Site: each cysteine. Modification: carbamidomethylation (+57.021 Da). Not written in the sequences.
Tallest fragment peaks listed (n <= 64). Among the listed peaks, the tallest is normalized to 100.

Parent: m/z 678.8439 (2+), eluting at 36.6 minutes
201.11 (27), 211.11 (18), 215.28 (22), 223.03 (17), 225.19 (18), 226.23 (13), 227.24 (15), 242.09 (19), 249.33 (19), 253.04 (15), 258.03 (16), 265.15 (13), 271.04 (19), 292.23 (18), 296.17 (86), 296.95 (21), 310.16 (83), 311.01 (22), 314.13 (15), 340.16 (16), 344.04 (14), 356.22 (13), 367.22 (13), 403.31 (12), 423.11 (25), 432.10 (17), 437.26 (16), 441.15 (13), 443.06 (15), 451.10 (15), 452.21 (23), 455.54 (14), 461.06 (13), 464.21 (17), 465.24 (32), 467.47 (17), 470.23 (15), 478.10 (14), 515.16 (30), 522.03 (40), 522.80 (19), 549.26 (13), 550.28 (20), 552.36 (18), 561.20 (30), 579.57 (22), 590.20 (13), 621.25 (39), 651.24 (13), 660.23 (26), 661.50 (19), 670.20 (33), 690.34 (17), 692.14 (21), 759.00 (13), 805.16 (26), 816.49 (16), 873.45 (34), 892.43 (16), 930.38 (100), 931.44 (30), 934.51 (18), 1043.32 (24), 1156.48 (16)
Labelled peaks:
310.16 → y(2)
423.11 → y(3)
465.24 → b(4)
552.36 → y(4)
561.20 → b(5)-H2O
621.25 → y(10)^2+
670.20 → p-H2O^2+
692.14 → b(6)
805.16 → b(7)
892.43 → y(7)
934.51 → b(8)
Match: DPDHNLIEIYK (prob. 99%)
Chemical formula: C61H93N15O20
Mass error: +0.8 ppm
Backbone bonds with an ion: 6 of 10
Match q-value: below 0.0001
Protein's organism: Bacillus subtilis
Neutral mass: 1355.673 Da

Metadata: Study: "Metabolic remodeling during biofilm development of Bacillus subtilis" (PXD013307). The sample comes from Bacillus subtilis subsp. subtilis NCIB 3610 = ATCC 6051 = DSM 10. Conditions of this sample: strain: NCIB 3610; material: pellicle biofilm cells; time: 32 h. The sample was digested using trypsin. Dissociation method: HCD. Fragment m/z values are accurate only to about 0.5.